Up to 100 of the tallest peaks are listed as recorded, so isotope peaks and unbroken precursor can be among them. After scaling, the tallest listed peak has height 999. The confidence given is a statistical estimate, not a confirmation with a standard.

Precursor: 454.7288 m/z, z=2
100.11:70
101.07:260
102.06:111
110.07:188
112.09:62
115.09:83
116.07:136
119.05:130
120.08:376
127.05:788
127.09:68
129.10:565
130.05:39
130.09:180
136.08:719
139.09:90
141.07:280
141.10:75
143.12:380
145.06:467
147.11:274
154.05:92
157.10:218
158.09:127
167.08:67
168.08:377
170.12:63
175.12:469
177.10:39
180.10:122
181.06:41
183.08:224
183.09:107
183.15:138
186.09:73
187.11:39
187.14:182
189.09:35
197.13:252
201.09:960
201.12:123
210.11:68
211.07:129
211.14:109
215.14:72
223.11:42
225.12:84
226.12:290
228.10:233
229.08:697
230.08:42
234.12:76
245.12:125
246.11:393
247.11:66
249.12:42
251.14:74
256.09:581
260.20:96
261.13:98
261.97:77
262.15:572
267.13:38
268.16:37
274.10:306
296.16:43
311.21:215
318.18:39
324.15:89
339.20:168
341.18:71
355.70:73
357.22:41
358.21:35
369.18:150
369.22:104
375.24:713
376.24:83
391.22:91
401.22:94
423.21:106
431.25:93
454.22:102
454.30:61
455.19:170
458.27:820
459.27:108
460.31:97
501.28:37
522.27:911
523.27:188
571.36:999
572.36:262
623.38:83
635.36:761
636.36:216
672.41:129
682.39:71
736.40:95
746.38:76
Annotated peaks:
  175.12 y1
  262.15 y2
  375.24 y3
  522.27 y4
  635.36 y5
  318.18 y5++
  736.40 y6
  274.10 b2
  158.09 y1-NH3
  245.12 y2-NH3
  357.22 y3-H2O
  358.21 y3-NH3
  458.27 y4-CH4SO
  571.36 y5-CH4SO
  672.41 y6-CH4SO
  256.09 b2-H2O
  369.18 b3-H2O
  145.06 a1
  246.11 a2
  112.09 imm. R-NH3
  247.11 a2 isotope
  376.24 y3 isotope
  459.27 y4-CH4SO isotope
  523.27 y4 isotope
  572.36 y5-CH4SO isotope
  636.36 y5 isotope
Match: [Carbamidomethyl]-DTLM[Oxidation]ISR
Probability correct: 85%
Chemical formula: C36H65N11O14S; Share of listed intensity explained: 42%; Bond coverage: 6 of 6; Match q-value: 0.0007; Neutral mass: 907.443 Da; Order not fixed by the main ion series: none

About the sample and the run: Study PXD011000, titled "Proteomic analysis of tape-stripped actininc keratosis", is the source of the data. The sample was obtained from Homo sapiens. Sample details: material: skin stratum corneum (tape strip); clinical group: normal skin. Proteins were cut into peptides with trypsin. Note that the data were acquired on Q Exactive with HCD fragmentation.